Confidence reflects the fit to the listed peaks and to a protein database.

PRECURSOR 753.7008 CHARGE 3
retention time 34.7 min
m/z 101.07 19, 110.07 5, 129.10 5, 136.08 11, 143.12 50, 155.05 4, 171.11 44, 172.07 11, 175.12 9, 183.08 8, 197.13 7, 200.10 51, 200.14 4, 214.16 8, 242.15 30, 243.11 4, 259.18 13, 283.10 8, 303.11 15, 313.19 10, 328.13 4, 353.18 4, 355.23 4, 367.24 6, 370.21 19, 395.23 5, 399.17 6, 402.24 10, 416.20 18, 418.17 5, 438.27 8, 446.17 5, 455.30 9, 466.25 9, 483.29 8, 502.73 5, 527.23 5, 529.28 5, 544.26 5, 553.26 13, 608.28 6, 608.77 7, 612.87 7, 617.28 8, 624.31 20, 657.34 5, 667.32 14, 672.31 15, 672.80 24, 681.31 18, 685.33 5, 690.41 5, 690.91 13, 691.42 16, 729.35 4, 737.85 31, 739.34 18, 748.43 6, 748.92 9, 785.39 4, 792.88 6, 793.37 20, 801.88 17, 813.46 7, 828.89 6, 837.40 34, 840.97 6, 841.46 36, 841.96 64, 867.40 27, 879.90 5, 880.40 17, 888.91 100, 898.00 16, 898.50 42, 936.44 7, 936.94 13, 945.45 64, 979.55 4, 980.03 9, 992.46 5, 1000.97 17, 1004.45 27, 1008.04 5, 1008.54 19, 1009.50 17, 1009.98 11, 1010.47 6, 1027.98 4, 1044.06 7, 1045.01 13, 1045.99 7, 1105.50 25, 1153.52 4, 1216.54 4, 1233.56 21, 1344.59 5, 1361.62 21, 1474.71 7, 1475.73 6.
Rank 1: GLAQLCAQIQQTHQDASGSFR, 99%
Molecular formula: C94H151N31O32S | Precursor error: -2.5 ppm | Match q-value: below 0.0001 | Residues the ladder does not order: G1-L2, A16-F20
Annotated peaks: Imm-Q 101.07; Imm-H 110.07; a2 143.12; b2 171.11; y1 175.12; internal-AQ 200.10; a3 214.16; b3 242.15; internal-CAQ 303.11; internal-LAQ 313.19; b4-NH3 353.18; b4 370.21; internal-AQLC 416.20; a5 455.30; b5 483.29; y9 2+ 502.73; y11-H2O 2+ 608.28; y11-NH3 2+ 608.77; y11 2+ 617.28; y6 624.31; b7 657.34; y12-H2O 2+ 672.31; y12-NH3 2+ 672.80; y12 2+ 681.31; y13 2+ 737.85; y7 739.34; y14-H2O 2+ 792.88; y14-NH3 2+ 793.37; y14 2+ 801.88; y15-NH3 2+ 828.89; y15 2+ 837.40; y8 867.40; y16-H2O 2+ 879.90; y16-NH3 2+ 880.40; y16 2+ 888.91; y17-H2O 2+ 936.44; y17-NH3 2+ 936.94; y17 2+ 945.45; y18-NH3 2+ 1000.97; y9 1004.45; y19 2+ 1045.01; y10 1105.50; y11-NH3 1216.54; y11 1233.56; y12-NH3 1344.59; y12 1361.62; y13 1474.71

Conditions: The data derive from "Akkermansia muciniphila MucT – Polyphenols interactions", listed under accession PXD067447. The sample was sourced from Akkermansia muciniphila ATCC BAA-835. Conditions of this sample: strain: MucT (ATCC BAA-835); material: cells; medium: basal medium; treatment: vehicle control; time: 21 h. Protein digestion was performed with trypsin. The spectra come from Orbitrap Exploris 480, and fragmentation was by HCD.